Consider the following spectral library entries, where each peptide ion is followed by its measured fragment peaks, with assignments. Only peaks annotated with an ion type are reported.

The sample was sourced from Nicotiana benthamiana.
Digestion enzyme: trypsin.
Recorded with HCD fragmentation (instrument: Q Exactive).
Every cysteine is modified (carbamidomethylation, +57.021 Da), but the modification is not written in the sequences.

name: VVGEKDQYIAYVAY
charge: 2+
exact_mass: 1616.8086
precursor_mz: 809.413
mass_to_charge: [1103.569, 919.456, 1266.638, 552.289, 182.080, 253.117, 1032.536, 516.772, 171.149, 990.488, 199.144, 235.108, 460.229, 1086.547, 334.176, 1238.635, 756.391, 1233.610]
i: [100, 45, 33, 33, 28, 25, 24, 23, 19, 18, 18, 17, 14, 13, 11, 9, 9, 8]
annotation: ["b10", "b8", "b11", "b10^2", "y1", "y2", "b9", "b9^2", "a2", "y8", "b2", "y2-H2O", "b8^2", "b10-NH3", "y3-H2O", "a11", "b7", "y10"]
How sure: confident

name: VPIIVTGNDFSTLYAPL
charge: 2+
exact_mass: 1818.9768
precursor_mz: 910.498
mass_to_charge: [229.154, 1226.640, 300.191, 423.295, 215.138, 522.364, 1056.574, 1244.647, 1125.587, 324.226, 169.097, 211.143, 310.212, 197.128, 388.145, 1339.722, 1358.747, 794.478, 395.301, 1357.734, 1143.593]
i: [100, 17, 11, 10, 8, 8, 6, 6, 6, 4, 4, 3, 3, 3, 3, 3, 3, 3, 2, 2, 2]
annotation: ["y2", "b12-H2O", "y3", "b4", "internal TL", "b5", "b10", "b12", "b11-H2O", "internal PII", "internal AP", "y2-H2O", "b3", "b2", "internal TGND", "b13-H2O", "b13+i", "b8", "a4", "b13", "b11"]
How sure: confident